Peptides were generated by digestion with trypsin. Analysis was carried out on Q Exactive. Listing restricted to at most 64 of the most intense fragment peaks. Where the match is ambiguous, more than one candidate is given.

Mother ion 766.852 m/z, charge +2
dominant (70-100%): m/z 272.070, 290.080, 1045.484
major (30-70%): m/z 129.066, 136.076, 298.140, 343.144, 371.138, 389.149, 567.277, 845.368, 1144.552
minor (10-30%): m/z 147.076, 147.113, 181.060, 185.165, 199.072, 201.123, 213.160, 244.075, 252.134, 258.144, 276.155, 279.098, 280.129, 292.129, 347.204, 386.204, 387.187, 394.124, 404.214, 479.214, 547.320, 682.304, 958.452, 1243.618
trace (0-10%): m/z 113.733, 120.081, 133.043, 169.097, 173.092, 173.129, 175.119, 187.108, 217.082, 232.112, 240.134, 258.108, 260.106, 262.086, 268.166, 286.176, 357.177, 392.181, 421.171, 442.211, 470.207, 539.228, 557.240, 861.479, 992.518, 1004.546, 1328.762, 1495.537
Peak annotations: imm C(cam) at 133.04 | imm Y at 136.08 | y(1) at 147.11 | int(VS-H2O) at 169.10 | int(SL-CO) at 173.13 | int(VS) at 187.11 | int(SL) at 201.12 | int(C[+57.0215]V-CO) at 232.11 | int(QE) at 258.11 | y(2)-H2O at 258.14 | int(C[+57.0215]V) at 260.11 | a(2) at 262.09 | int(VVS-H2O) at 268.17 | b(2)-H2O at 272.07 | y(2) at 276.16 | int(YD) at 279.10 | int(VVS) at 286.18 | b(2) at 290.08 | int(YQ) at 292.13 | b(3)-H2O at 371.14 | y(3)-H2O at 386.20 | y(3)-NH3 at 387.19 | b(3) at 389.15 | int(LYD) at 392.18 | y(3) at 404.21 | int(YQE) at 421.17 | b(4)-H2O at 470.21 | int(SLYD) at 479.21 | b(5)-H2O at 557.24 | y(4) at 567.28 | y(5) at 682.30 | y(6) at 845.37 | y(7) at 958.45 | y(8) at 1045.48 | y(9) at 1144.55 | y(10) at 1243.62
Hits: {"EC[+57.0215]VVSLYDYQEK": "99%"}
Modified residues: carbamidomethylation on C2; Elemental formula: C67H101N15O24S; Share of listed intensity explained: 67%; Cleavages seen: 10 of 11; Order not fixed by the main ion series: E1-C2